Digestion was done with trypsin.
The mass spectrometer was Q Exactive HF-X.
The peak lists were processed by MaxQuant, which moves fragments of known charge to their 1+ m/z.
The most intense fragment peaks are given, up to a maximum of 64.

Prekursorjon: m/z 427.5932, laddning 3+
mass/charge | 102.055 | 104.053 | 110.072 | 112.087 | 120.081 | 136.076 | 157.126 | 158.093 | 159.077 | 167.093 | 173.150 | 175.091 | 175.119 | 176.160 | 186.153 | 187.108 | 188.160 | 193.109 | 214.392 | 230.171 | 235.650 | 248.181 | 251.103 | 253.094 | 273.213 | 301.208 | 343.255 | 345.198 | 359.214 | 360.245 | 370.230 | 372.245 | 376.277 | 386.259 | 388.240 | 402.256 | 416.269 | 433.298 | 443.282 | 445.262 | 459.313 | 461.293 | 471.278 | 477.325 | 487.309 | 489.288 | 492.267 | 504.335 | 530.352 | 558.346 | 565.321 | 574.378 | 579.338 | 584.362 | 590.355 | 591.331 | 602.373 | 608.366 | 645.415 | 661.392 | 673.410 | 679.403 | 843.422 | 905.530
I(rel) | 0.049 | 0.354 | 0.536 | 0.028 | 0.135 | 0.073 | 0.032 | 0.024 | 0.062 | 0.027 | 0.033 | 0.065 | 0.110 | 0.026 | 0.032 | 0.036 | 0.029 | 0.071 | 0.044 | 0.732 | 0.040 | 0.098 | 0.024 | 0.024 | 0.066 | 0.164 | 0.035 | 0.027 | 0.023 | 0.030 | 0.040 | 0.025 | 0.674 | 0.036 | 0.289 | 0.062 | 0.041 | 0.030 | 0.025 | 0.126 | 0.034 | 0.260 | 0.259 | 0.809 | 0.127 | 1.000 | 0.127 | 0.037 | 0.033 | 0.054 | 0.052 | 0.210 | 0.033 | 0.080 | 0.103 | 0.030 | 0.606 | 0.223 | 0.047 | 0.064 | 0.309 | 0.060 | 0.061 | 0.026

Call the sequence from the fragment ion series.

The precursor is at m/z 427.5932, its charge is 3+, and its neutral mass is 1279.758 Da.

With water plus a proton (19.018) as the starting point, the y ladder from the C-terminus reads:
y1 376.277: +357.259 = K(+229.16)
y2 477.325: +101.048 = T
y3 608.366: +131.041 = M
y4 679.403: +71.037 = A
Between the last y ion and the whole peptide (MH+): 601.36 = a gap, not read here

From a start of one proton (1.007), the b ions read from the N-terminal end:
b1 301.208: +300.201 = A with the terminal +229.16
b2 388.240: +87.032 = S
b3 489.288: +101.048 = T
b4 602.373: +113.085 = L/I
b5 673.410: +71.037 = A
From the end of the b ladder to the whole peptide (MH+, less water): 589.34 = a gap, not read here

The peptide that matches is (tmt)-ASTLAMTK(tmt), with a calculated mass of 1279.758 Da. The mass differences alone cannot distinguish L from I.

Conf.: 99%
Peak assignments:
376.277,y1
477.325,y2
608.366,y3
679.403,y4
301.208,b1
388.240,b2
489.288,b3
602.373,b4
673.410,b5
459.313,y2-H2O
590.355,y3-H2O
661.392,y4-H2O
370.230,b2-H2O
471.278,b3-H2O
584.362,b4-H2O
273.213,a1
360.245,a2
461.293,a3
574.378,a4
645.415,a5
104.053,Imm-M
230.171,tag ion